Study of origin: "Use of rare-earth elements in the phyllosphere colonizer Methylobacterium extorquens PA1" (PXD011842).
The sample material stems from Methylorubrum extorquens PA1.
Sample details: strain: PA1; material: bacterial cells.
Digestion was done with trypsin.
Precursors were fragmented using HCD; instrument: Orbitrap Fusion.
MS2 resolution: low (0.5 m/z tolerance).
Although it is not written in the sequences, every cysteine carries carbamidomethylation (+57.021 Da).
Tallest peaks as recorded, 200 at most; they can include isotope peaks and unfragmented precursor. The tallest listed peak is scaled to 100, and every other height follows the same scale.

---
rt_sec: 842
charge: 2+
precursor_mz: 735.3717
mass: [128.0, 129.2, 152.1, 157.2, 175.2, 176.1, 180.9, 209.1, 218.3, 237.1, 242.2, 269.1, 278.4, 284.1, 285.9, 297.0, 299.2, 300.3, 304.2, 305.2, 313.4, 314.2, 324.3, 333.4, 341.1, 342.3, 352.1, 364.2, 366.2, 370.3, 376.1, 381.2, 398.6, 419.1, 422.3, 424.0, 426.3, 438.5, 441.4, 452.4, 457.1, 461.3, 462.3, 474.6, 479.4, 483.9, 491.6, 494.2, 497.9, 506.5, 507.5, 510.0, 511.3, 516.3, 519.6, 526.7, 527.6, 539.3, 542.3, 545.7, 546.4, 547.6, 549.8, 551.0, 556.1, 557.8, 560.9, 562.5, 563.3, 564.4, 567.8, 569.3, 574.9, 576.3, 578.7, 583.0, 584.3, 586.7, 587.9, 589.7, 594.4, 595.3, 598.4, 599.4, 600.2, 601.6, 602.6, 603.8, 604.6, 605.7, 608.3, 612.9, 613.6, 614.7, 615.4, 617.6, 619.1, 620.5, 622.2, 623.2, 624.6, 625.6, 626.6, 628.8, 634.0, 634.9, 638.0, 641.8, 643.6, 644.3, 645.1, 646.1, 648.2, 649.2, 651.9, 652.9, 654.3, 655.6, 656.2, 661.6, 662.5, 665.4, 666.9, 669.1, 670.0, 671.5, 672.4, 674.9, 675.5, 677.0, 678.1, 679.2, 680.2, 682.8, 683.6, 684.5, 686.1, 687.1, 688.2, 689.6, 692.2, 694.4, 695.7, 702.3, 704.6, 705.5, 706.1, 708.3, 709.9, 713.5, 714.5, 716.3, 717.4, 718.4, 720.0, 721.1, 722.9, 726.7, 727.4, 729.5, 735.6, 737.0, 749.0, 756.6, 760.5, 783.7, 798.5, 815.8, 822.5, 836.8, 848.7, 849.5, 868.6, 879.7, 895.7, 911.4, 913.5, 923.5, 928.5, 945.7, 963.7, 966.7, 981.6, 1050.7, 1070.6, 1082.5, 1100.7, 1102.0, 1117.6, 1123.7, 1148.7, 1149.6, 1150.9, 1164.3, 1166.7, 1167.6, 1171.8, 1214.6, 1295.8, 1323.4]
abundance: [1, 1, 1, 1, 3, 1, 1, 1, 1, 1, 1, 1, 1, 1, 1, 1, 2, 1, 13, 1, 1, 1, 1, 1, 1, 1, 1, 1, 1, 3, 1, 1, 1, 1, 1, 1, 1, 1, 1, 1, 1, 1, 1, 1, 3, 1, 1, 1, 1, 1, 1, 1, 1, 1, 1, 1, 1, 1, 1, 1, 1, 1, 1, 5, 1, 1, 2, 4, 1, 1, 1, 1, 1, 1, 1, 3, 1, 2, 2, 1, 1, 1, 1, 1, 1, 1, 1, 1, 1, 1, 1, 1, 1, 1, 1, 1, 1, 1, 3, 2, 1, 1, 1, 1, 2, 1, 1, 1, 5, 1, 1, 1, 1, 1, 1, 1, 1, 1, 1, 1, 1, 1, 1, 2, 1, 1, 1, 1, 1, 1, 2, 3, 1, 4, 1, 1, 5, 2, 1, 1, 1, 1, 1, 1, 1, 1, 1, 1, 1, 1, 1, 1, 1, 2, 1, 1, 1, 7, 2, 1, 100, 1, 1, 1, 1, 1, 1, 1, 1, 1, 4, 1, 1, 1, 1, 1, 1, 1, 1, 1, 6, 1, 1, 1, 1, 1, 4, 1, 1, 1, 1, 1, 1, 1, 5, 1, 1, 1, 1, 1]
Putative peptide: LANAHDLSTKDER
Match confidence: 99%
Mods: none
Elemental formula: C60H100N20O23
Calculated monoisotopic mass: 1468.7270 Da
Precursor error: +1.2 ppm
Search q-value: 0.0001
Measured neutral mass: 1468.729 Da
Peak assignments: y1 at 175.2, b3 at 299.2, y2 at 304.2, b4 at 370.3, a5 at 479.4, b5 at 507.5, b10++ at 526.7, y9++ at 551.0, y10++ at 586.7, b6 at 622.2, y11++ at 643.6, y12++ at 679.2, p-H2O++ at 726.7, b8 at 822.5, y7 at 848.7, y7 13C at 849.5, y8 at 963.7, y9 at 1100.7, b11-H2O at 1148.7, b11-H2O 13C at 1149.6, b11 at 1166.7, b11 13C at 1167.6, y10 at 1171.8, b12 at 1295.8